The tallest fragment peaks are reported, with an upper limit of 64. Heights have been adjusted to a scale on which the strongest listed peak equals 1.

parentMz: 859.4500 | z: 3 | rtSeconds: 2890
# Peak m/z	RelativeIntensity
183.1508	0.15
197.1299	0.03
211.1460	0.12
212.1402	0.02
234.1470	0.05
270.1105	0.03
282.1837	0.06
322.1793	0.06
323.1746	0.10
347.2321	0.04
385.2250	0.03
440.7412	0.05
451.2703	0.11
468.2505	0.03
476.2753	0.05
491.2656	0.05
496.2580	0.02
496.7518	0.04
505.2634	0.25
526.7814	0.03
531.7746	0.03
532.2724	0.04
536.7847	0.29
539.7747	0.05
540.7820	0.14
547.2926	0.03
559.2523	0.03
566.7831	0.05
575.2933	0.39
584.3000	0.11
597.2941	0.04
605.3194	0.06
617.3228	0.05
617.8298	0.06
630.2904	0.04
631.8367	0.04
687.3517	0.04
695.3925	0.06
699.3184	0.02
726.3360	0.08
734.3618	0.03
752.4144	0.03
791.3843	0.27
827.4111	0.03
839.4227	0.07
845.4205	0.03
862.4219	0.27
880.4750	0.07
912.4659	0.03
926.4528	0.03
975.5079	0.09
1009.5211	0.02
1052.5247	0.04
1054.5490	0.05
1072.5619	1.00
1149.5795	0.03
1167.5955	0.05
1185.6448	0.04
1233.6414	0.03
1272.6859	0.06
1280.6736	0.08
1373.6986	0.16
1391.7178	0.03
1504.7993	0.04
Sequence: (pyro)-QLPPQKPFGQEASLPLAGEEELSK
Reliability: 99%
Alternative assignments: -
Modifications: cyclisation to pyroglutamate on the N-terminus
Elemental formula: C116H182N28O38
Monoisotopic mass: 2575.3170 Da
Precursor error: +4.3 ppm
Explained intensity: 64%
Source protein: Zinc finger matrin-type protein 3 (ZMAT3, Q9HA38)
Protein positions: 32-55
Measured neutral mass: 2575.328 Da
Ion assignments: 183.15 [internal LP-CO], 197.13 [a2], 211.15 [internal LP], 234.15 [y2], 282.18 [internal PLA], 322.18 [b3], 323.17 [internal PPQ], 347.23 [y3], 451.27 [internal PPQK], 468.25 [internal PLAGE], 476.28 [y4], 536.78 [y10 2+], 547.29 [b5], 559.25 [internal PFGQE], 597.29 [internal PLAGEE], 605.32 [y5], 617.32 [b11 2+], 617.83 [b11 2+ iso1], 630.29 [internal PFGQEA], 687.35 [b13-H2O 2+], 695.39 [internal PPQKPF], 734.36 [y6], 791.38 [y7], 862.42 [y8], 975.51 [y9], 1054.55 [y10-H2O], 1072.56 [y10], 1185.64 [y11], 1233.64 [b11], 1272.69 [y12], 1373.70 [b13-H2O], 1391.72 [b13], 1504.80 [b14]

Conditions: The sample comes from Homo sapiens. Ion dissociation was performed by HCD.